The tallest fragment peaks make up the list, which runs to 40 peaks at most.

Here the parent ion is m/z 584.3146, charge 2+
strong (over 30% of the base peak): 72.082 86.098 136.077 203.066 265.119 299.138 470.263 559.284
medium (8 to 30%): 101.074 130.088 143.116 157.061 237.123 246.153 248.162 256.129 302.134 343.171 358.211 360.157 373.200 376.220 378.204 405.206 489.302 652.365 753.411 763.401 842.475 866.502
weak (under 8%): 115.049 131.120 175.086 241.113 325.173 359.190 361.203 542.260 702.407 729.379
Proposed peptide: SDVLTYIQTK (confidence 99%)
Mods: none; Formula: C52H86N12O18; Calculated mass: 1166.6183 Da; Precursor error: -3.1 ppm; Taxon: Apis mellifera; Observed mass: 1166.615 Da
Fragment matches: 72.08 [imm V]; 86.10 [imm L/I]; 101.07 [imm Q]; 130.09 [y1-NH3]; 136.08 [imm Y]; 203.07 [b2]; 237.12 [internal TY-CO]; 248.16 [y2]; 265.12 [internal TY]; 302.13 [b3]; 358.21 [y3-H2O]; 359.19 [y3-NH3]; 376.22 [y3]; 378.20 [internal LTY]; 405.21 [internal YIQ]; 489.30 [y4]; 652.37 [y5]; 753.41 [y6]; 866.50 [y7]

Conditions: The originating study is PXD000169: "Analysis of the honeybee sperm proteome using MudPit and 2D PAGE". The sample comes from Apis mellifera. The study catalogues the proteins of honeybee sperm. Sperm was separated from seminal fluid of pooled ejaculates from sexually mature males and analysed by 2D PAGE with LC-MS of spots and by gel-free MudPIT. The sample: material: sperm; time: adult male, 2-3 weeks after emergence; method: MudPIT, strong cation exchange then C18, Agilent QTOF. The protease here was trypsin.